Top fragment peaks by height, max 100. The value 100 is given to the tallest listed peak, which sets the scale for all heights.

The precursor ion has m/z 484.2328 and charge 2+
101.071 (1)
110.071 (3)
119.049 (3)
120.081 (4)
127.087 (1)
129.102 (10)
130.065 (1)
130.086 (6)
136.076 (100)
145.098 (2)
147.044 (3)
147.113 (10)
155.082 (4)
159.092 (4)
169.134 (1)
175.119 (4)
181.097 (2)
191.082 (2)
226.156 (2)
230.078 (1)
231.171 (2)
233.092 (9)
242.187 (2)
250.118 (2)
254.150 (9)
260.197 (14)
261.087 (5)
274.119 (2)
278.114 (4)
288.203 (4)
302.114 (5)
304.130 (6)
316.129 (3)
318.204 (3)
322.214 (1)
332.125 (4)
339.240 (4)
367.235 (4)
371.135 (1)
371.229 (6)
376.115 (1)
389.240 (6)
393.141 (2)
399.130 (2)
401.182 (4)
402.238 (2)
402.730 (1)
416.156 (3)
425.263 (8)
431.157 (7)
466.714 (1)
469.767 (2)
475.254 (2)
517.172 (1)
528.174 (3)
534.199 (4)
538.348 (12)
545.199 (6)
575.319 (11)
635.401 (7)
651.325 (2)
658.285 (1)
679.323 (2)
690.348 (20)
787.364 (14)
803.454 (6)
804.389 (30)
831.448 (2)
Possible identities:
#1 YNDWELK - toss-up
#2 YNDWEIK - toss-up
The I/L forms fit the peaks equally well.
Observed mass: 966.451 Da
Explained peaks for the first candidate:
129.102	y1-H2O
130.086	y1-NH3
136.076	immonium Y
147.113	y1
159.092	immonium W
230.078	internal ND
242.187	y2-H2O
250.118	a2
260.197	y2
261.087	b2-NH3
274.119	internal DW-CO
278.114	b2
302.114	internal DW
316.129	internal WE
371.229	y3-H2O
376.115	b3-NH3
389.240	y3
393.141	b3
416.156	internal NDW
431.157	internal DWE
545.199	internal NDWE
575.319	y4
690.348	y5
787.364	y6-NH3
804.389	y6

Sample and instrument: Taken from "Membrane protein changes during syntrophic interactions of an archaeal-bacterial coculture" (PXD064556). The study covers Nitratidesulfovibrio vulgaris str. Hildenborough and Methanococcus maripaludis S2. Sample details: treatment: monoculture; material: whole cells; medium: CCMA medium, anaerobic, 37 °C; time: stationary phase. Digest: trypsin. Spectra were acquired by HCD fragmentation; the instrument was Orbitrap Exploris 480.